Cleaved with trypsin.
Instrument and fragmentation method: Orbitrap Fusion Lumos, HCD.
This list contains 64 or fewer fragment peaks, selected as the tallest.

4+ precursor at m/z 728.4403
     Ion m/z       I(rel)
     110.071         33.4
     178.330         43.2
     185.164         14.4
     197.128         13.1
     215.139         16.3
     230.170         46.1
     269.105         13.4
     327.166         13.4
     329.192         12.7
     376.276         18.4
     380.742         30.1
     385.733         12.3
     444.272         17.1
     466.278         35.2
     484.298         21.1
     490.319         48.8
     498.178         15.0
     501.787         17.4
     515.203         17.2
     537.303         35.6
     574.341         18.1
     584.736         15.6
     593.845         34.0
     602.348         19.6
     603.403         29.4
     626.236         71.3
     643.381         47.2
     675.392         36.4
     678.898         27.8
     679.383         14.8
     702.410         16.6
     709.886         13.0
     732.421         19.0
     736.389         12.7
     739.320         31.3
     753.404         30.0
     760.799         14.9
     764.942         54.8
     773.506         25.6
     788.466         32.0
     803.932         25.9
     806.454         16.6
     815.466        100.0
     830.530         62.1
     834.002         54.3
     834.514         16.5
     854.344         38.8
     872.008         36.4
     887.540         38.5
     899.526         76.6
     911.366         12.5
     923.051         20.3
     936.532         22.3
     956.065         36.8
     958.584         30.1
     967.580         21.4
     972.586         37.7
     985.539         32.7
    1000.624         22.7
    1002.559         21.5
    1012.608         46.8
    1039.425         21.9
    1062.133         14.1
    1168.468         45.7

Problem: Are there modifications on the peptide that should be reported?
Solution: Yes. Modification list: a TMT 6/10/11-plex tag on K3, a TMT 6/10/11-plex tag on K11 and a TMT 6/10/11-plex tag on K21.

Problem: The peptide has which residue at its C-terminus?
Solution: K = lysine.

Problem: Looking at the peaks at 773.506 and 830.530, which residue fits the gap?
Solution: Gap 57.024: glycine (G), residue mass 57.021.

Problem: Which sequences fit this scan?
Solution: TDK(+229.16)TLVLLMGK(+229.16)EGVHGGLINK(+229.16)
Match probability: 99%

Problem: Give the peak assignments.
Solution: 899.526 y13++; 830.530 y6+; 834.002 y12++; 490.319 y2+; 1012.608 y15++; 230.170 cleaved tag; 887.540 b6+; 972.586 b14++; 956.065 y14++; 675.392 b4+; 110.071 imm H; 788.466 b5+; 603.403 y3+; 773.506 y5+; 1000.624 b7+; 967.580 y7+; 484.298 y7++; 923.051 b13++; 732.421 b17+++; 376.276 y1+; 574.341 b3+; 444.272 b6++; 1062.133 y16++; 329.192 b4-H2O++; 385.733 b5-H2O++

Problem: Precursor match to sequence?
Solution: A theoretical m/z of 728.4409 puts the error at -0.8 ppm.

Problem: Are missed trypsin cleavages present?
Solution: Yes, 2; the enzyme did not cut after K3 and K11.